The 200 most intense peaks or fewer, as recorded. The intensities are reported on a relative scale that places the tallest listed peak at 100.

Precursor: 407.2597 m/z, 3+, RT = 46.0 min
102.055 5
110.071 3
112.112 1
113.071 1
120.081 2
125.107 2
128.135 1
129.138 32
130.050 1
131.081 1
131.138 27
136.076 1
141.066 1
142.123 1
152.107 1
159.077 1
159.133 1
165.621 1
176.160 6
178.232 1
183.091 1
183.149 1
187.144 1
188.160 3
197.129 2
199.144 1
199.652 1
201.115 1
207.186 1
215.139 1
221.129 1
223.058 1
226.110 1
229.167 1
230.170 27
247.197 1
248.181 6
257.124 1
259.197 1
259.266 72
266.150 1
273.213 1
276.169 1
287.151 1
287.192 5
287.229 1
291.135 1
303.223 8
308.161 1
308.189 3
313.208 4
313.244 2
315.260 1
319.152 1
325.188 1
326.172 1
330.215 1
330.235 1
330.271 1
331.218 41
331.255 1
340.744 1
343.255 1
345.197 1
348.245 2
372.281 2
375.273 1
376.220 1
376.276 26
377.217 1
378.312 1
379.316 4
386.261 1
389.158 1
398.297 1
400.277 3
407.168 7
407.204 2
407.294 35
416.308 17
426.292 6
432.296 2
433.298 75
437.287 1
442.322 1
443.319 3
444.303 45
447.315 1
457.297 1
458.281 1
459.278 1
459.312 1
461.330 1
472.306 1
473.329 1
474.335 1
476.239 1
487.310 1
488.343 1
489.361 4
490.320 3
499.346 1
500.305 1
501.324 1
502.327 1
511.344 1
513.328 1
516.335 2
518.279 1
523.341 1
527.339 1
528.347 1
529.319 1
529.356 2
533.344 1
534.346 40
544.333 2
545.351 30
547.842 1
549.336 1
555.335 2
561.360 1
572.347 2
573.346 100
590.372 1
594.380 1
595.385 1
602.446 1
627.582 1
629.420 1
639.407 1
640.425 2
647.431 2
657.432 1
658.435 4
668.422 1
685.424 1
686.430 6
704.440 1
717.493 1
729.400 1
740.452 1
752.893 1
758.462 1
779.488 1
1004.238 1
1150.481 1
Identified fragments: 376.276 (y1); 433.298 (y2); 534.346 (y3); 647.431 (y4); 331.218 (b1); 444.303 (b2); 573.346 (b3); 686.430 (b4); 516.335 (y3-H2O); 629.420 (y4-H2O); 758.462 (y5-H2O); 426.292 (b2-H2O); 555.335 (b3-H2O); 668.422 (b4-H2O); 303.223 (a1); 416.308 (a2); 545.351 (a3); 658.435 (a4); 131.081 (internal-TG-CO); 141.066 (internal-TG-H2O); 159.077 (internal-TG); 187.144 (internal-IT-CO); 197.129 (internal-IT-H2O); 215.139 (internal-IT); 102.055 (E immonium); 230.170 (cleaved tag); 128.135 (reporter); 129.138 (reporter); 131.138 (reporter)
First choice: (+229.16)-TIEITGK(+229.16), probability 0.99
Calculated monoisotopic mass: 1218.7589 Da
Precursor mass error: -1.4 ppm
Intensity explained: 69%
Cleavages seen: 6 of 6
Protein match: Cell shape-determining protein MreB (mreB, Q01465)
Protein positions: 241-247
Stretches of unproven order: none

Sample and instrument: The sample was prepared from Bacillus subtilis PY79. Protein digestion was performed with trypsin. The spectra were recorded on Orbitrap Fusion.